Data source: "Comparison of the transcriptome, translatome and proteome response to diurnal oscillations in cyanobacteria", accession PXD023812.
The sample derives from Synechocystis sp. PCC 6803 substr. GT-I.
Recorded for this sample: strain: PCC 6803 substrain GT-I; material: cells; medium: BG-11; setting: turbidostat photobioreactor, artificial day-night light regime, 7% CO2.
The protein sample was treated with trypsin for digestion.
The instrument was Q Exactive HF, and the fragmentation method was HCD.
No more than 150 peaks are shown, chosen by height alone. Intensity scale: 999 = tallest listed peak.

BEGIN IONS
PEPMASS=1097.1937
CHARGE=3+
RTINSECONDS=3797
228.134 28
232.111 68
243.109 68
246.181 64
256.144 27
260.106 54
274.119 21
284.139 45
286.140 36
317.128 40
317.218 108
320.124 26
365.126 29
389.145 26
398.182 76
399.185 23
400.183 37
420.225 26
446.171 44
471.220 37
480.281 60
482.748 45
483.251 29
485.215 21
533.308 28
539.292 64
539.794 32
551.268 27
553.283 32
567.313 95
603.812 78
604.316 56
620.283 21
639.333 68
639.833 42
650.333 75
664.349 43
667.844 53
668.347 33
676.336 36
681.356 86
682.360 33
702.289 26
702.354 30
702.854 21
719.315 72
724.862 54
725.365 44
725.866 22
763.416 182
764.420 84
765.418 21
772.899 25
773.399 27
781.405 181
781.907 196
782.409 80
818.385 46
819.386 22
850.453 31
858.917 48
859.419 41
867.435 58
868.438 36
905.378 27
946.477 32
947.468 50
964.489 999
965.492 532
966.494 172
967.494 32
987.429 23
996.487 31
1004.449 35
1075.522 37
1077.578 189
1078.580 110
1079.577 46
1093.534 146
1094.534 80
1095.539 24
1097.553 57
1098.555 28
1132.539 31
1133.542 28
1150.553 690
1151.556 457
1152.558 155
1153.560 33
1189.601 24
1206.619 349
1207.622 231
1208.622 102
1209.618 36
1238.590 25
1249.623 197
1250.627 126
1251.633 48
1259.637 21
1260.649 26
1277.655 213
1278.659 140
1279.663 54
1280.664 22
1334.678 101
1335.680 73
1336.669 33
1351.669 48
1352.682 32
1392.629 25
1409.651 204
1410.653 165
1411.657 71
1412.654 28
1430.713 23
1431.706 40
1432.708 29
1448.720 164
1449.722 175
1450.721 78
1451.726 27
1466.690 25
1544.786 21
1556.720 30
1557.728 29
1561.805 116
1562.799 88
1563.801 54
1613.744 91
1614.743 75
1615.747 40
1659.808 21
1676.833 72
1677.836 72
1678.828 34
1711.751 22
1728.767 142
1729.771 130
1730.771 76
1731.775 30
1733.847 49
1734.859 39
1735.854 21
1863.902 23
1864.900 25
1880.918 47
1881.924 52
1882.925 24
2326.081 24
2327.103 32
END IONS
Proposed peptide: LPPPQMVSNLEAGNIDGFC(+57.02)VGEPWNSYAVK
Confidence in the match: 0.55
Not ruled out: PLPPQMVSNLEAGNIDGFC(+57.02)VGEPWNSYAVK 0.45
Precursor neutral mass: 3288.559 Da
Identified fragments (top candidate): 964.49 is b9, 1150.55 is y10, 965.49 is b9+i, 1151.56 is y10+i, 1206.62 is b11, 1207.62 is b11+i, 1277.66 is b12, 1409.65 is y12, 1249.62 is y11, 1077.58 is b10, 763.42 is b7, 1449.72 is b14+i, 966.49 is b9+2i, 1410.65 is y12+i, 1448.72 is b14, 1152.56 is y10+2i, 1093.53 is y9, 1728.77 is y15, 1278.66 is b12+i, 1729.77 is y15+i, 1250.63 is y11+i, 1561.81 is b15, 1078.58 is b10+i, 317.22 is y3, 1208.62 is b11+2i, 1334.68 is b13, 567.31 is y5, 1613.74 is y14, 1562.80 is b15+i, 681.36 is y6, 764.42 is b7+i, 1094.53 is y9+i, 1450.72 is b14+2i, 398.18 is int PWN, 1730.77 is y15+2i, 650.33 is int PPPQMV, 1614.74 is y14+i, 1335.68 is b13+i, 1677.84 is b16+i, 719.32 is int PWNSYA, 1676.83 is b16, 1411.66 is y12+2i, 232.11 is int QM-CO, 243.11 is int AGN, 246.18 is y2, 480.28 is y4, 867.44 is y7, 1279.66 is b12+2i, 260.11 is int QM, 1563.80 is b15+2i, 1881.92 is b18+i, 947.47 is b9-NH3, 1733.85 is b17, 1251.63 is y11+2i, 1880.92 is b18, 1079.58 is b10+2i, 482.75 is y8(2+), 284.14 is int PW, 446.17 is int C(+57.02)VGE, 664.35 is b6, 1615.75 is y14+2i, 1431.71 is b14-NH3, 317.13 is int C(+57.02)VG, 1734.86 is b17+i, 1075.52 is y9-H2O, 400.18 is int GNID, 868.44 is y7+i, 286.14 is int IDG, 1209.62 is b11+3i, 1678.83 is b16+2i, 682.36 is y6+i, 1153.56 is y10+3i, 967.49 is b9+3i, 946.48 is b9-H2O, 2327.10 is b22+i, 553.28 is int PPQMV, 1132.54 is y10-H2O, 850.45 is b8, 1731.78 is y15+3i, 1556.72 is y13, 483.25 is y8(2+)+i, 1557.73 is y13+i, 1432.71 is b14-NH3+i, 365.13 is int GFC(+57.02), 1412.65 is y12+3i, 533.31 is b5, 1133.54 is y10-H2O+i, 228.13 is int NL, 256.14 is int PW-CO, 551.27 is int PPPQM, 1451.73 is b14+3i, 1260.65 is b12-H2O+i, 320.12 is int DGF, 420.23 is int PPPQ, 1864.90 is b18-NH3+i, 1392.63 is y12-NH3, 1882.93 is b18+2i, 1095.54 is y9+2i, 2326.08 is b22, 1189.60 is b11-NH3, 1430.71 is b14-H2O, 1863.90 is b18-NH3, 399.19 is int PWN+i, 1280.66 is b12+3i, 1711.75 is y15-NH3, 485.22 is int PWNS, 1544.79 is b15-NH3, 765.42 is b7+2i, 1735.85 is b17+2i, 1659.81 is b16-NH3, 1259.64 is b12-H2O